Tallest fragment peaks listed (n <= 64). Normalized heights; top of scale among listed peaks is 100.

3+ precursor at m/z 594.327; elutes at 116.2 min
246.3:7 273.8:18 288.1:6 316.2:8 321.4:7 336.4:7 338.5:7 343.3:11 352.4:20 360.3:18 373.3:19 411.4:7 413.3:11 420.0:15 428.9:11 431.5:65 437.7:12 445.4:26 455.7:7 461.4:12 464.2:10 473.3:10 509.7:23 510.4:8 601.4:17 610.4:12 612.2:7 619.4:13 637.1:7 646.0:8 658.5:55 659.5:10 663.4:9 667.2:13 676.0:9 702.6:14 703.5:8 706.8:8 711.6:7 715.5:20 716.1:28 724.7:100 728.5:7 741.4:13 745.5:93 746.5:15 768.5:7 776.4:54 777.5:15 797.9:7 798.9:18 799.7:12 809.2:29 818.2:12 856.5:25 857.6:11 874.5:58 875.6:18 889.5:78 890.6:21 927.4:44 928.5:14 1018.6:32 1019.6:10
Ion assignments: y2 (246.3), b3-H2O (316.2), y3 (360.3), y7^2 (373.3), b4-H2O (413.3), y4 (473.3), y5 (601.4), y11^2 (619.4), b12-H2O^2 (646.0), y6 (658.5), y6 iso1 (659.5), b6-H2O (663.4), y12^2 (676.0), b13-H2O^2 (702.6), b13^2 (711.6), y13^2 (724.7), y7-NH3 (728.5), y7 (745.5), y7 iso1 (746.5), b14^2 (768.5), b7-H2O (776.4), b7-H2O iso1 (777.5), y14^2 (797.9), b15^2 (818.2), y8 (874.5), y8 iso1 (875.6), b9-H2O (1018.6), b9-H2O iso1 (1019.6)
Ranked matches:
1) EGFPLHLIESGQLNVK (99%)
Calculated monoisotopic mass: 1779.9519 Da | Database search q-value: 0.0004 | Observed mass: 1779.959 Da

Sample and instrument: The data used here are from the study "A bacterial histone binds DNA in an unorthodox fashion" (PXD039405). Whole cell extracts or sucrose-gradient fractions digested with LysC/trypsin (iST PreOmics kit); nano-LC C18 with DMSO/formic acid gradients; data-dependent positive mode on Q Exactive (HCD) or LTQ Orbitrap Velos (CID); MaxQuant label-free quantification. Experimental condition: organism: Bdellovibrio bacteriovorus; material: cells; extract: sucrose gradient top fraction (soluble cytosolic proteins); method: LTQ Orbitrap Velos, CID, 120 min stepped gradient. The peptides come from proteins digested with trypsin. Fragmented using CID. Expect fragment mass errors of up to 0.5 m/z.